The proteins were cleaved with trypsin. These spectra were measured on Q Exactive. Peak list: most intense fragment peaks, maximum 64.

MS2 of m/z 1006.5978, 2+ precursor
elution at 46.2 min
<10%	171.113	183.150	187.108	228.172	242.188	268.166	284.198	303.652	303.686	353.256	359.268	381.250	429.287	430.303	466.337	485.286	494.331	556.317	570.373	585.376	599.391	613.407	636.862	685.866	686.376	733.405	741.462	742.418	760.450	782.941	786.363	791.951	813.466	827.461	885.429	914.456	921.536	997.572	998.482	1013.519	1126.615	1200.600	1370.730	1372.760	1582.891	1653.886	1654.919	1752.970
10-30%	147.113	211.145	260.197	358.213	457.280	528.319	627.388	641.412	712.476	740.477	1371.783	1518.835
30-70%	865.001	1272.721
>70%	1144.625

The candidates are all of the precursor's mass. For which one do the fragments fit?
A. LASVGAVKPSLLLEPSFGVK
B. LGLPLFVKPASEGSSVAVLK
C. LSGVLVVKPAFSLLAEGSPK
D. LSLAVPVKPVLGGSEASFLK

LGLPLFVKPASEGSSVAVLK, listed as B.

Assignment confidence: confident
Ion assignments:
  147.113 y(1)
  171.113 b(2)
  183.150 internal-LP-CO
  187.108 internal-SV
  211.145 internal-LP
  228.172 internal-VK
  242.188 y(2)-H2O
  260.197 y(2)
  268.166 internal-GLP
  284.198 b(3)
  353.256 a(4)
  358.213 internal-PLF
  359.268 y(3)
  381.250 b(4)
  430.303 y(4)
  457.280 internal-PLFV
  466.337 a(5)
  494.331 b(5)
  585.376 internal-PLFVK
  613.407 a(6)
  636.862 y(13)^2
  641.412 b(6)
  712.476 a(7)
  733.405 b(15)-H2O^2
  740.477 b(7)
  742.418 b(15)^2
  760.450 y(8)
  782.941 b(16)-H2O^2
  791.951 b(16)^2
  827.461 b(17)^2
  865.001 y(17)^2
  921.536 y(18)^2
  997.572 p-H2O^2
  1126.615 y(12)-H2O
  1144.625 y(12)
  1272.721 y(13)
  1371.783 y(14)
  1518.835 y(15)
  1582.891 b(16)
  1752.970 b(18)